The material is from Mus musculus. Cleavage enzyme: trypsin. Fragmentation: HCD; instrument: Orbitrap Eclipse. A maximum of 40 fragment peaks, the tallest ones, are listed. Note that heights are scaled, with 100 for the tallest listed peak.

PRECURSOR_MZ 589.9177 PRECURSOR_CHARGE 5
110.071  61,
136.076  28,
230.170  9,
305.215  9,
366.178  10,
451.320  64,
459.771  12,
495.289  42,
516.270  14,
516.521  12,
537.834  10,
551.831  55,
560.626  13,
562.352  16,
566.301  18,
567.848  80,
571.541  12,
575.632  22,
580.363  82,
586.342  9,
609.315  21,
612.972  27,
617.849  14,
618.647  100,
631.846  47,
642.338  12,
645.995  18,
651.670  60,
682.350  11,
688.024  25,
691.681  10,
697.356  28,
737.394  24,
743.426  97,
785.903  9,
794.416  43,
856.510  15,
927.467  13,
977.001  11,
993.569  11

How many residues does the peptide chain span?
19 residues.

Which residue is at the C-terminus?
Lysine (K)

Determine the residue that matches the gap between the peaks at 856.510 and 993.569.
Gap of 137.059 observed, consistent with residue mass 137.059 for histidine (H).

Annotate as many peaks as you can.
| m/z | ion |
|---|---|
| 451.320 | y1 |
| 580.363 | y2 |
| 743.426 | y3 |
| 856.510 | y4 |
| 993.569 | y5 |
| 459.771 | b5++ |
| 495.289 | b6++ |
| 551.831 | b7++ |
| 631.846 | b8++ |
| 737.394 | b10++ |
| 794.416 | b11++ |
| 575.632 | b12+++ |
| 927.467 | b13++ |
| 618.647 | b13+++ |
| 977.001 | b14++ |
| 651.670 | b14+++ |
| 697.356 | b15+++ |
| 562.352 | y2-H2O |
| 785.903 | b11-NH3++ |
| 366.178 | int(HEV) |
| 110.071 | imm. H |
| 136.076 | imm. Y |
| 305.215 | whole tag |

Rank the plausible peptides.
{"(tmtpro)-DRTQIAIC(cam)PNNHEVHIYEK(tmtpro)": 0.99}

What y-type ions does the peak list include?
y1, y2, y3, y4 and y5.

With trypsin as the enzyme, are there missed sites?
Missed sites: 1, after R2.

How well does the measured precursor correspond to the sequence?
The calculated m/z equals 589.9168; accordingly, the error equals +1.6 ppm.

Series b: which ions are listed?
b5, b6, b7, b8, b10, b11, b12, b13, b14 and b15.